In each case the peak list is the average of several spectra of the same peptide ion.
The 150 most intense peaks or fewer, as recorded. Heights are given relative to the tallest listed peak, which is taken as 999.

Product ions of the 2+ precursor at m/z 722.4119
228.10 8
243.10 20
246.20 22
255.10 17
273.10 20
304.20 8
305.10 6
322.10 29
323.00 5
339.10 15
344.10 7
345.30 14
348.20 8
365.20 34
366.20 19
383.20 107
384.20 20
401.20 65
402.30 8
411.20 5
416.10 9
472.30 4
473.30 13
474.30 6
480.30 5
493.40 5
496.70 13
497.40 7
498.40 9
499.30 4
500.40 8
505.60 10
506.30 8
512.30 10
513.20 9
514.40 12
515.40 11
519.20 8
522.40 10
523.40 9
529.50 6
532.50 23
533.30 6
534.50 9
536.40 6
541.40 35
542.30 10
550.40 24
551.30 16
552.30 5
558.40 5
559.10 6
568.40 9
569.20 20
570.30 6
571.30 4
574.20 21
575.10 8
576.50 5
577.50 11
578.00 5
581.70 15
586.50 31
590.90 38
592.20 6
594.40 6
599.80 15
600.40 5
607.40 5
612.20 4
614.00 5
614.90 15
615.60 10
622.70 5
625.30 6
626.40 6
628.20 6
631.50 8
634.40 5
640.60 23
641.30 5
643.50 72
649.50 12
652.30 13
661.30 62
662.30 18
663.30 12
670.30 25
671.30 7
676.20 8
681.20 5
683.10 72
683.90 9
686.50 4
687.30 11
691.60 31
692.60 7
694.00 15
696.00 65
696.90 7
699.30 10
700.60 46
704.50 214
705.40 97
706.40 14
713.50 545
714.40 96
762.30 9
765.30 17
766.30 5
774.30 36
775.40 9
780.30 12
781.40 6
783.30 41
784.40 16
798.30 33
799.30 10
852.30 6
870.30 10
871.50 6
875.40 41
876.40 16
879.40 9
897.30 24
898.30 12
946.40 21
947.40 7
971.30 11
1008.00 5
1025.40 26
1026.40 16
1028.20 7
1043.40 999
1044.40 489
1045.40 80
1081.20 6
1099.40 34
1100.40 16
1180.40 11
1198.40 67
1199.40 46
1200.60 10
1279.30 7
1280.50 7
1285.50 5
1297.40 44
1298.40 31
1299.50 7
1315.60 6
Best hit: GTGGKPATLSTGAVVK
P(correct): 99%
Theoretical neutral mass: 1442.8093 Da | Explained intensity: 60% | Organism: Escherichia coli
Marked peaks: y2 (246.20); b4 (273.10); b5-18 or b9-18^2 (383.20); b5 (401.20); b5 M+1 (402.30); b7 (569.20); b7 M+1 (570.30); y6 (574.20); y6 M+1 (575.10); y12^2 (586.50); y7 (661.30); y7 M+1 (662.30); b8 (670.30); b8 M+1 (671.30); precursor-18^2 (713.50); y8 (774.30); y8 M+1 (775.40); b9 (783.30); b9 M+1 (784.40); y9 (875.40); y9 M+1 (876.40); y10 (946.40); y10 M+1 (947.40); y11-18 (1025.40); y11-18 M+1 (1026.40); y11 (1043.40); y11 M+1 (1044.40); b13 (1099.40); b13 M+1 (1100.40); b14 (1198.40); b14 M+1 (1199.40); b15 (1297.40); b15 M+1 (1298.40)

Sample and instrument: Taxonomy: Escherichia coli. Fragmentation method: CID. Fragment tolerance: 0.5 m/z.